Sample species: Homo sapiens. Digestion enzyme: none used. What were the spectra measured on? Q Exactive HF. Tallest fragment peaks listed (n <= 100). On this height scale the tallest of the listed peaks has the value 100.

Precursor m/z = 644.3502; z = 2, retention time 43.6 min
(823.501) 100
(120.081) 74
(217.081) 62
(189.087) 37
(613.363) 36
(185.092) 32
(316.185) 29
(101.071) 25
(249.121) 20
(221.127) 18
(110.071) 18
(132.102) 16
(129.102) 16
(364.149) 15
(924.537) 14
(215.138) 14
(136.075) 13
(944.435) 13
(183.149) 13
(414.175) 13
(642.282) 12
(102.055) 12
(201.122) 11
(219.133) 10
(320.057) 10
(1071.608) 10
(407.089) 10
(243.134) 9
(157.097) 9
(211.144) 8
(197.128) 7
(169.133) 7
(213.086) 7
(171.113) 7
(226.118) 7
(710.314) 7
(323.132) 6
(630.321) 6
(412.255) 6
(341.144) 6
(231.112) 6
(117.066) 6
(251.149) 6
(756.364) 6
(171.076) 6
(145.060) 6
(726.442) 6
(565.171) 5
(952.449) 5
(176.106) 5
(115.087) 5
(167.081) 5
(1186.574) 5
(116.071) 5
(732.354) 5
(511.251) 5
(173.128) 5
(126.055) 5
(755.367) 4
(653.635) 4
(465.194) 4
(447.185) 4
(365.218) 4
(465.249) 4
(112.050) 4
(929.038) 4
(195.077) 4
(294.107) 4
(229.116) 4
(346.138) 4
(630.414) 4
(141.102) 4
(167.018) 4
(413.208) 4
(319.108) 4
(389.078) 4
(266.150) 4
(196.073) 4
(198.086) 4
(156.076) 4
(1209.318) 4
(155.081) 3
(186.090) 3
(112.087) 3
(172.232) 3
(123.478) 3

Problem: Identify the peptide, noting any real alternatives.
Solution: SEFTPLPREVL
Chance of being right: 99%

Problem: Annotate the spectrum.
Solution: y7 (823.501) | Imm-F (120.081) | b2 (217.081) | a2 (189.087) | y5 (613.363) | int FT (249.121) | int FT-CO (221.127) | y1 (132.102) | b3 (364.149) | y8 (924.537) | int PL-CO (183.149) | Imm-E (102.055) | int EV-CO (201.122) | y9 (1071.608) | int PL (211.144) | y7(2+) (412.255) | int FT-H2O (231.112) | y6 (726.442) | b4 (465.194) | b4-H2O (447.185) | int EV (229.116) | b3-H2O (346.138) | Imm-R-NH3 (112.087)

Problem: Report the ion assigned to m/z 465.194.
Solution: m/z 465.194: b4, the first 4 residues (SEFT), charge 1+.

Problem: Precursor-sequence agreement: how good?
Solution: A theoretical m/z of 644.3508 puts the error at -0.9 ppm.

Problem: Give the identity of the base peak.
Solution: The peak at m/z 823.501 is the ion y7, which here means the last 7 residues (PLPREVL), charge 1+.